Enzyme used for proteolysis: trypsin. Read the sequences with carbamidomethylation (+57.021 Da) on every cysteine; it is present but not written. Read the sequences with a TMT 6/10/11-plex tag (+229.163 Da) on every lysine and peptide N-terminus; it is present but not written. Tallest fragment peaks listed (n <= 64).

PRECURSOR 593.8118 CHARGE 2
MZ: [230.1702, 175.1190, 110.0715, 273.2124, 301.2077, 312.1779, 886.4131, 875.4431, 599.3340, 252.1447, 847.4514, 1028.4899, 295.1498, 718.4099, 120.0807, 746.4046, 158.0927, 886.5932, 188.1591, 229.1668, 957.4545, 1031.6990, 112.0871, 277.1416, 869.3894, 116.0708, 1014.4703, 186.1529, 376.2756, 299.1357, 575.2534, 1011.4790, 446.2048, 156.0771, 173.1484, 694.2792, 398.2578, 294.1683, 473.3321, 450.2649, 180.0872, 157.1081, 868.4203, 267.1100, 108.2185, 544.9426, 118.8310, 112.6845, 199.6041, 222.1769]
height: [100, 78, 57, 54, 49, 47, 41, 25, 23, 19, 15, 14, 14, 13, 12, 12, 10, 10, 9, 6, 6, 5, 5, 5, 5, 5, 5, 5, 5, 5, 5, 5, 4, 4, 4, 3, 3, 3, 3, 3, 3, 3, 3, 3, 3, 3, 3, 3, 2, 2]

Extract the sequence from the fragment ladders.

In neutral form, the 2+ precursor at m/z 593.8118 has a mass of 1185.609 Da.

y ladder, read from the C-terminal end, beginning with water plus a proton (19.018):
y1 175.1190: +156.1012 = R
y2 312.1779: +137.0589 = H
y ion 886.4131: +574.2352 = residues not identified by this step
From the last y ion up to MH+: 300.20 = A with the terminal +229.16

We read the b series from the N-terminus, starting from a proton (1.007):
b1 301.2077: +300.2004 = A with the terminal +229.16
b2 398.2578: +97.0501 = P
b4 599.3340: +201.0762 = tentatively N + S, order unknown
b5 746.4046: +147.0706 = F
b6 875.4431: +129.0385 = E
Beyond the last b ion, up to the whole peptide (MH+, less water): 293.16 = tentatively H + R, order unknown

That gives AP[201.0762 Da]FEHR; these steps do not settle the rest.

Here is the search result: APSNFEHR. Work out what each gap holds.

The gap of 201.0762 is SN, calculated 201.075.
The peptide's calculated mass is 1185.609 Da.

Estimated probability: 99%
Peak assignments: y1 = 175.1190; y2 = 312.1779; y7 = 886.4131; b1 = 301.2077; b2 = 398.2578; b4 = 599.3340; b5 = 746.4046; b6 = 875.4431; y1-18 = 157.1081; y1-17 = 158.0927; y2-18 = 294.1683; y2-17 = 295.1498; y7-17 = 869.3894; a1 = 273.2124; a5 = 718.4099; a6 = 847.4514; int EH = 267.1100; int PSN = 299.1357; int PSNF = 446.2048; immonium H = 110.0715; immonium R-17 = 112.0871; immonium F = 120.0807; intact tag = 230.1702